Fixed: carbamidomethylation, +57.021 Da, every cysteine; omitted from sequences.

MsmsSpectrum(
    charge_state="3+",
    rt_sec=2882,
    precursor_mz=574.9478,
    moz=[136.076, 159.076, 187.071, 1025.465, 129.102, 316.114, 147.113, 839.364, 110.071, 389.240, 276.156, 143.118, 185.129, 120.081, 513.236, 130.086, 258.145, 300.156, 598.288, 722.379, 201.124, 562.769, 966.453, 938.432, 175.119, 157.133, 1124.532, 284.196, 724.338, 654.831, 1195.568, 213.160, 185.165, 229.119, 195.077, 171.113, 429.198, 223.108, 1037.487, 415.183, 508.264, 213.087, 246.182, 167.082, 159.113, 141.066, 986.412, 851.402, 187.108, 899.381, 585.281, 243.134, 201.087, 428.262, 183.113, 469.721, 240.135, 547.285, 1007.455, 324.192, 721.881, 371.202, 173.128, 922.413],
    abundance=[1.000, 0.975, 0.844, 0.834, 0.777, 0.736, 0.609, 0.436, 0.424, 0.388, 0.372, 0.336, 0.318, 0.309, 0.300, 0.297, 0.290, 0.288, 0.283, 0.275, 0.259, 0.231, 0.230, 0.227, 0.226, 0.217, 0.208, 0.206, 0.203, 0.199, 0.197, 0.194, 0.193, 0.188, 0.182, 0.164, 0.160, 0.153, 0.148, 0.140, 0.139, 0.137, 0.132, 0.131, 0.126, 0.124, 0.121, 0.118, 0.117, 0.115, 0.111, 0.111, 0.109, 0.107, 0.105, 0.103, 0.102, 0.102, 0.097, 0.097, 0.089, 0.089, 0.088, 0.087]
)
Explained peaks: 147.113: y1+ +K | 371.202: y3+ +SH | 508.264: y4+ +H | 724.338: y6+ +SE | 839.364: y7+ +D | 938.432: y8+ +V | 469.721: y8++ | 1025.465: y9+ +S | 513.236: y9++ | 1124.532: y10+ +V | 562.769: y10++ | 1195.568: y11+ +A | 598.288: y11++ | 654.831: y12++ +L | 187.071: b2+ +DA | 316.114: b3+ +E | 415.183: b4+ +V | 129.102: y1-H2O+ | 130.086: y1-NH3+ | 1007.455: y9-H2O+ | 159.076: a2+ | 143.118: int(AV-CO) | 157.133: int(LA-CO) | 159.113: int(VS-CO) | 171.113: int(AV) | 185.129: int(LA) | 185.165: int(VL-CO) | 187.108: int(VS) | 201.087: int(AE) | 201.124: int(EV-CO) | 213.160: int(VL) | 229.119: int(EV) | 240.135: int(AVS-H2O) | 258.145: int(AVS) | 284.196: int(VLA) | 300.156: int(AEV) | 110.071: immonium H
What it could be:
- DAEVLAVSVDSEHSHK, probability 99%
PTMs: none
Formula: C72H115N21O28
Theoretical neutral mass: 1721.8220 Da
Precursor error: -0.3 ppm
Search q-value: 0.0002
Observed mass: 1721.822 Da
Termini: one end was not made by the enzyme
Order taken from the database: D1-A2, S11-E12, S14-H15

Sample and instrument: The digestion used trypsin. Mass spectrometer Orbitrap Exploris 480, fragmentation HCD.